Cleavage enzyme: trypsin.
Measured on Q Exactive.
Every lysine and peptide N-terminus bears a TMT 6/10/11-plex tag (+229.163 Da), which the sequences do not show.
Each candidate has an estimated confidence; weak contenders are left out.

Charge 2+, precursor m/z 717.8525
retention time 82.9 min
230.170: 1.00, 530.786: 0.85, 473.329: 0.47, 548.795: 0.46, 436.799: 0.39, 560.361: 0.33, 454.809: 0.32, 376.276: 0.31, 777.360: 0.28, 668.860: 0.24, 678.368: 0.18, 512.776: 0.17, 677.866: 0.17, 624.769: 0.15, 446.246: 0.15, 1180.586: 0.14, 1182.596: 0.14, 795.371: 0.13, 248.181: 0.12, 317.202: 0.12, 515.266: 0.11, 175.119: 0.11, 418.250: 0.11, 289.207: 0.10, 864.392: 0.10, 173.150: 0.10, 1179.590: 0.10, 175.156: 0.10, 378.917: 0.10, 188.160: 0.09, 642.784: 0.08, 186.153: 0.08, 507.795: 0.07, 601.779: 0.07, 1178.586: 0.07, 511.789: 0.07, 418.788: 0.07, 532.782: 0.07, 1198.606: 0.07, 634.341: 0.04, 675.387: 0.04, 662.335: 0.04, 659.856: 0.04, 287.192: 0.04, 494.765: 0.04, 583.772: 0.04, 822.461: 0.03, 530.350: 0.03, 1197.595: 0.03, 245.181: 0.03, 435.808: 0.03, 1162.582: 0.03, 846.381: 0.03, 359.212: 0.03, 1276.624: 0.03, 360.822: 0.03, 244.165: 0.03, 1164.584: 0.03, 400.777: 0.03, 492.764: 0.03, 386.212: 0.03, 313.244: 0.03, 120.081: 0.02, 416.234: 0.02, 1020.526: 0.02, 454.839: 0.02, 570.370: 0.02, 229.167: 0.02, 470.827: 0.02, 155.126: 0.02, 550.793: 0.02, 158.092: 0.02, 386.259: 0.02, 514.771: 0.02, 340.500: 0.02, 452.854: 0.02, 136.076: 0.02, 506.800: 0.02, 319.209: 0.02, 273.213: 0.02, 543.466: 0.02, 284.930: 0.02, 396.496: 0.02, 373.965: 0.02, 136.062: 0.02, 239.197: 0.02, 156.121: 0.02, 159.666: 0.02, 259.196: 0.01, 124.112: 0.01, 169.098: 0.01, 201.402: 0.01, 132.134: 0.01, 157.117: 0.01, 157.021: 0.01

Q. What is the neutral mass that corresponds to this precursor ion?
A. The expression (m/z − 1.00728) × 2 evaluates to 1433.690 Da.

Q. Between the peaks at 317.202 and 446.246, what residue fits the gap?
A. Subtraction gives 129.044, which matches the residue mass of glutamate (E) (129.043).

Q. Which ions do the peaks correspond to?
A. 376.276 (y1 +K) | 473.329 (y2 +P) | 560.361 (y3 +S) | 675.387 (y4 +D) | 822.461 (y5 +F) | 317.202 (b1 +S) | 446.246 (b2 +E) | 1020.526 (y7-H3PO4) | 515.266 (b3-H3PO4) | 662.335 (b4-H3PO4) | 777.360 (b5-H3PO4) | 864.392 (b6-H3PO4) | 289.207 (a1) | 418.250 (a2) | 668.860 (prec-H3PO4++) | 120.081 (F immonium) | 230.170 (intact tag)

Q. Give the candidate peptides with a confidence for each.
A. SES[Phospho]FDSPK
Posterior probability: 0.99